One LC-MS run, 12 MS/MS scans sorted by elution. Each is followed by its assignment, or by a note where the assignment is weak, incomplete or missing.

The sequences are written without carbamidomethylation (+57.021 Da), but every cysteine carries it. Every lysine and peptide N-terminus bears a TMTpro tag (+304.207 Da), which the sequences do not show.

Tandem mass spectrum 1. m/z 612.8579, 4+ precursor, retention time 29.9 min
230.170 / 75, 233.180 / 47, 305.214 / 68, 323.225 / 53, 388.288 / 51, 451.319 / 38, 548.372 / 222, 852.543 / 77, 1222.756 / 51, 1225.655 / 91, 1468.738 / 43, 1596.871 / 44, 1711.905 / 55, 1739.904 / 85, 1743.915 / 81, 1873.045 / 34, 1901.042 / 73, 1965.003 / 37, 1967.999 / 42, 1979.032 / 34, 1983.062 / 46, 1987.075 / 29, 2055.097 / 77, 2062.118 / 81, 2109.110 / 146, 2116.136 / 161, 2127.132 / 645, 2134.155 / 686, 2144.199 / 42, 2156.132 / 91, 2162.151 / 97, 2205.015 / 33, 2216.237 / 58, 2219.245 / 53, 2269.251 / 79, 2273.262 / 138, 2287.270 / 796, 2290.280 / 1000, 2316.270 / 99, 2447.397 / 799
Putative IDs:
1. KN(+0.98)EEDENKPK | probable, 85%
Molecular formula: C82[13C]28H182N18[15N]8O34 | Precursor error: +0.4 ppm | Backbone bonds with an ion: 6 of 9 | Residues the ladder does not order: E3-D5, E6-N7
Identified fragments: whole tag 305.21, y1 451.32, y2 548.37, b2 852.54, b5 1225.66, b7 1468.74, y8 1596.87, y9 1711.91, a8 1873.05, b8 1901.04

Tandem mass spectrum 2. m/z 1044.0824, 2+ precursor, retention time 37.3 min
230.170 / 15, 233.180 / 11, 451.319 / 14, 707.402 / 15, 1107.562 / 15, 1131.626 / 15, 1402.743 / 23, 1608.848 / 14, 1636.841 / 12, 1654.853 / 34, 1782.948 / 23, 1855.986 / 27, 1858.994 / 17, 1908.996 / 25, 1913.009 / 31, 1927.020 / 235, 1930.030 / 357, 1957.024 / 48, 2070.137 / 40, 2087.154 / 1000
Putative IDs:
1. NKEEAAEYAK with a sodium ion in place of a proton (+21.982 Da); the site is not settled | possible, 40%
Identified fragments: y1 451.32, y7 1107.56, b7 1402.74, a9 1608.85, b9 1636.84, prec 2087.15

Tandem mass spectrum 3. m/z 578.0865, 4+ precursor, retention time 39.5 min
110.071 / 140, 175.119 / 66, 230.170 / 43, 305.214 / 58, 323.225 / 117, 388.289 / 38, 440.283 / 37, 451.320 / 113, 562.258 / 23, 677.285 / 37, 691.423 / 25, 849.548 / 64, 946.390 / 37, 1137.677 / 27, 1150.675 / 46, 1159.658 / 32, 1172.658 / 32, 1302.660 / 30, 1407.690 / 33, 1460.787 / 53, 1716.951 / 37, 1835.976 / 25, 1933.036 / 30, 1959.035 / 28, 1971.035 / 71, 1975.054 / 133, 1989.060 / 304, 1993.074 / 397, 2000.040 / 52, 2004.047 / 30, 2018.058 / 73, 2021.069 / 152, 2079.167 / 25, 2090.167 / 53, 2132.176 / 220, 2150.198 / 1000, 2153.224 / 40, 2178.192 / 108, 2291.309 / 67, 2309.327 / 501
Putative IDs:
1. EVGKDVSDEKLR, carrying a sodium ion in place of a proton (+21.982 Da) at an undetermined site | possible, 40%
Identified fragments: y1 175.12, whole tag 305.21, y4 849.55, y7 1150.68, b5 1159.66, b8 1460.79, prec 2309.33

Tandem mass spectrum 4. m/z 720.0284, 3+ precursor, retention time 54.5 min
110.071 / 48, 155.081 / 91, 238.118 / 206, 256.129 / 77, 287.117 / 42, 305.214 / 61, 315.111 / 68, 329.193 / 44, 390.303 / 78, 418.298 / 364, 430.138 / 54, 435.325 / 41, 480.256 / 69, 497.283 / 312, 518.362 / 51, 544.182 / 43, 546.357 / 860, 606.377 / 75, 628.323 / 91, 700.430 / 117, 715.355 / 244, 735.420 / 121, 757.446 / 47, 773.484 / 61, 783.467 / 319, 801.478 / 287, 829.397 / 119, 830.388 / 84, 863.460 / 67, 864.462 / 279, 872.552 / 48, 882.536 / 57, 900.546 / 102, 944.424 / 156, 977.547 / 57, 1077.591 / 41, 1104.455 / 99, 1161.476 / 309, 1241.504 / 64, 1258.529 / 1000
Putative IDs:
1. IQPGTVPGCN(+0.98)NSMPAGPR | possible, 50%
2. IQPGTVPGCNN(+0.98)SMPAGPR | possible, 45%
Same sequence; the site is what is uncertain.
Identified fragments, assuming the first: int PG 155.08, int PGT-H2O 238.12, int PGT 256.13, whole tag 305.21, int PGC 315.11, y3 329.19, a1 390.30, b1 418.30, int PGCN(+0.98) 430.14, y5-NH3 480.26, y5 497.28, a2 518.36, int PGCN(+0.98)N 544.18, b2 546.36, y6 628.32, b4 700.43, y7 715.36, a5 773.48, b5-H2O 783.47, b5 801.48, y8 829.40, a6 872.55, b6-H2O 882.54, b6 900.55, y9 944.42, y10 1104.46, y11 1161.48, y12-NH3 1241.50, y12 1258.53

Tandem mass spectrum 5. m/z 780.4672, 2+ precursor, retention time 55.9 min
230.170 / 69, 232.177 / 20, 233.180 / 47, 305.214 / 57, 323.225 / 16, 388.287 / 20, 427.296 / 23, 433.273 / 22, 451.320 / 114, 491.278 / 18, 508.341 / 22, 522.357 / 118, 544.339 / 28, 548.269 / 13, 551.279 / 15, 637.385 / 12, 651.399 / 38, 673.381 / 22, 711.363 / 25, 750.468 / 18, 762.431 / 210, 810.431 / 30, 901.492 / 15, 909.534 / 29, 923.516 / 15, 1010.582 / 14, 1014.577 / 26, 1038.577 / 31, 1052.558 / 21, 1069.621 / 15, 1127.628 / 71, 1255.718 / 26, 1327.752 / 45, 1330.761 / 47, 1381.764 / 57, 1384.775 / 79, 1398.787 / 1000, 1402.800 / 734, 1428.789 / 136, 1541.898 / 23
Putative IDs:
1. QIIVEEAK with a sodium ion in place of a proton (+21.982 Da); the site is not settled | possible, 40%
Identified fragments: whole tag 305.21, b1 433.27, y1 451.32, y2 522.36, y3 651.40, y5 901.49, b5 909.53, a6 1010.58, y6 1014.58, b6 1038.58

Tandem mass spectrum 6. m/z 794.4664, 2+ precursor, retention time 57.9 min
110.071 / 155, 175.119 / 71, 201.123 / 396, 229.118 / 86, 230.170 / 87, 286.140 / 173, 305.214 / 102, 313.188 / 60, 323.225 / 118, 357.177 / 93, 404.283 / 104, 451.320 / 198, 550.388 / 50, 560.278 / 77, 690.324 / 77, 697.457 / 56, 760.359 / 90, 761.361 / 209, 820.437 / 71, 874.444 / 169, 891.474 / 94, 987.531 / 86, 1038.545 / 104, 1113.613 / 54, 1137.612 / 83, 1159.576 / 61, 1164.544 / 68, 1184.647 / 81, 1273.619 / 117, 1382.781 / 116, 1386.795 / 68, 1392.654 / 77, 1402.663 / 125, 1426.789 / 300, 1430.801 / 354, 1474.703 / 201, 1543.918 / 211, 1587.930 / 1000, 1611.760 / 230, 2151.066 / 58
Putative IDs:
1. VASEEAFVK | confident, 99%
Molecular formula: C60[13C]14H120N12[15N]4O21 | Precursor error: +1.1 ppm | Backbone bonds with an ion: 6 of 8 | Termini: one end was not made by the enzyme | Residues the ladder does not order: S3-E5
Identified fragments: whole tag 305.21, b1 404.28, y1 451.32, y2 550.39, y3 697.46, b5 820.44, b6 891.47, b7 1038.55, y7 1113.61, b8 1137.61, y8 1184.65, prec 1587.93

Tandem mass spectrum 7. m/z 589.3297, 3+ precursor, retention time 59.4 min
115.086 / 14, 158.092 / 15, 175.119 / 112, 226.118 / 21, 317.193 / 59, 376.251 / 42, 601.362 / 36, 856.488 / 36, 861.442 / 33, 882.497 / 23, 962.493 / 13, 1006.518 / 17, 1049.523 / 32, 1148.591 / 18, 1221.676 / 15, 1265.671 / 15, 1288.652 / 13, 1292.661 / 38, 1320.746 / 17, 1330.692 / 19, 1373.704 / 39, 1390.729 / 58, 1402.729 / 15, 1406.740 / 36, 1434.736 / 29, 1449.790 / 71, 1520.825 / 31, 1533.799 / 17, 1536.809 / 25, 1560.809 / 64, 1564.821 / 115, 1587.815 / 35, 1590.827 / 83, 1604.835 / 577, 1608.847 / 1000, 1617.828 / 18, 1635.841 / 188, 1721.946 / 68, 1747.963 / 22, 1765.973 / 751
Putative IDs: none found

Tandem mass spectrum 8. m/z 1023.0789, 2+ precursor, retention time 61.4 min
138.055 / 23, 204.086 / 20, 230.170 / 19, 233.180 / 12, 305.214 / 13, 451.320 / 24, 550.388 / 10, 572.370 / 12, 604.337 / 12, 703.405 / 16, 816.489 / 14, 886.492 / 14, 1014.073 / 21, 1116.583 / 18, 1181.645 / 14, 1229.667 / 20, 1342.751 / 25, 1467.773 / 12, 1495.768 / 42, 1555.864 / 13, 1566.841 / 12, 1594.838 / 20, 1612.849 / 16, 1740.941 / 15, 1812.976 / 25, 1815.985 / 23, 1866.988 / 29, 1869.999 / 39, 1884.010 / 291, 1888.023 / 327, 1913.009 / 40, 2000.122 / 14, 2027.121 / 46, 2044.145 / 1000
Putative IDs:
1. GQNVLLTENAEVK + a sodium ion in place of a proton (+21.982 Da) (site open) | possible, 40%
Identified fragments: whole tag 305.21, y1 451.32, y2 550.39, b3 604.34, b4 703.41, b5 816.49, prec-H2O 2+ 1014.07, y7 1116.58, b8 1181.65, y8 1229.67, y9 1342.75, a11 1467.77, b11 1495.77, y11 1555.86, a12 1566.84, b12 1594.84

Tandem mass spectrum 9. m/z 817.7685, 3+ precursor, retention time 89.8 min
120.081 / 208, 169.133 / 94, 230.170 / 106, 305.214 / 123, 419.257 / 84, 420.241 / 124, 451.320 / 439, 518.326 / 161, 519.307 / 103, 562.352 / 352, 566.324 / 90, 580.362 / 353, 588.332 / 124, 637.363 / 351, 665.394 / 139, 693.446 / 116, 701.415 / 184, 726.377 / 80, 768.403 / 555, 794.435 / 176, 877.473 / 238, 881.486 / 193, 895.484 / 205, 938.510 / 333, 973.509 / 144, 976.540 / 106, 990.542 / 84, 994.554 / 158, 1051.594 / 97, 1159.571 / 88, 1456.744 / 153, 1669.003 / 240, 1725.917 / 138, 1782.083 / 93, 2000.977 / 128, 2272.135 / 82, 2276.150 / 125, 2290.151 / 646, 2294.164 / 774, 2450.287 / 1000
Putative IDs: not identified

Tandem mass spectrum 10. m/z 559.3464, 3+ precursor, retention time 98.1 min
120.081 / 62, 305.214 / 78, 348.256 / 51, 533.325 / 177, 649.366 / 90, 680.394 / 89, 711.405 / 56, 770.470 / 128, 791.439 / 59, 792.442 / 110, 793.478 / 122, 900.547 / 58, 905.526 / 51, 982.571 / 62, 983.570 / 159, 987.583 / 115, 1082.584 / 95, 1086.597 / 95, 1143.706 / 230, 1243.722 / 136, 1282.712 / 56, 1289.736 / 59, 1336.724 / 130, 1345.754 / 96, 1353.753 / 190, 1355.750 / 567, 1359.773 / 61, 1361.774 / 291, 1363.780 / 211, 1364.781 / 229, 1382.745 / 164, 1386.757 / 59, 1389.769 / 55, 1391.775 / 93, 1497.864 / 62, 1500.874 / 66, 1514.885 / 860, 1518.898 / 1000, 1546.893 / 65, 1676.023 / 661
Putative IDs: no reliable match

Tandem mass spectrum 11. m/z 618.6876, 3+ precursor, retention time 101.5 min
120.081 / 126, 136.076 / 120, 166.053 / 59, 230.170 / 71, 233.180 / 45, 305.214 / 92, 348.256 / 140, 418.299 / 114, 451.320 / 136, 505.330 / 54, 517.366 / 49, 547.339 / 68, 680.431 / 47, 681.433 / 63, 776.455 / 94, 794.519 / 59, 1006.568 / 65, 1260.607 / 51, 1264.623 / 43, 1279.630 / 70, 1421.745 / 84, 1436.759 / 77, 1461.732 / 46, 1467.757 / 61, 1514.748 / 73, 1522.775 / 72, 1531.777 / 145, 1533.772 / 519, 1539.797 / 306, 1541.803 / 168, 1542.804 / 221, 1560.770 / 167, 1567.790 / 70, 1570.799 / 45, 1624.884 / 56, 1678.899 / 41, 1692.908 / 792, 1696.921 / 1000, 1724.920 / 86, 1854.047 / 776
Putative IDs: none found

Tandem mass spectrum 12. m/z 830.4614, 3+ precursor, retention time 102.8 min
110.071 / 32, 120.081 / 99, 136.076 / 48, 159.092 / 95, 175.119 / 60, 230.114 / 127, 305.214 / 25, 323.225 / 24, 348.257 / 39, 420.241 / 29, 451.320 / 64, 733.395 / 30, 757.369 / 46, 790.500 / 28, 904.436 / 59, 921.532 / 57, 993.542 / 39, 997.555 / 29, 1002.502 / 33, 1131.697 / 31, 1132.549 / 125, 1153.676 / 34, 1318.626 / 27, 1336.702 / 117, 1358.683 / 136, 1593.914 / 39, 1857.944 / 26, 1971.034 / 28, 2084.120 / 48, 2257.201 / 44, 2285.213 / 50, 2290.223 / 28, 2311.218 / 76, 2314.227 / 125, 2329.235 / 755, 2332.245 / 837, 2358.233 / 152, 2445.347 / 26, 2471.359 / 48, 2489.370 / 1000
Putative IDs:
1. TLLTGLLDLQAQYPQFVSR plus a sodium ion in place of a proton (+21.982 Da), site not determined | possible, 40%
Identified fragments: imm. F 120.08, imm. Y 136.08, y1 175.12, whole tag 305.21, y6 733.40, b5 790.50, b8 1153.68, y11 1336.70, b12 1593.91, y16 1857.94, y17 1971.03, y18 2084.12, prec 2489.37

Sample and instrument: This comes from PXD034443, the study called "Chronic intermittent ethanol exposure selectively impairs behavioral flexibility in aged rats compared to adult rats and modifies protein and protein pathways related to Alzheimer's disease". The biological material was derived from Rattus norvegicus. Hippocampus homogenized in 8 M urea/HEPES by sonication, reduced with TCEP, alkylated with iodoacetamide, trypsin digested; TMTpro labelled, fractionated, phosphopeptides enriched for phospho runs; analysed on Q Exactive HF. The sample: material: hippocampus; time: aged (70 weeks old at start); tmt mix: ethanol gavage and water gavage rats; fraction: 24. Proteolytic enzyme: trypsin. Analysis was carried out on Q Exactive HF.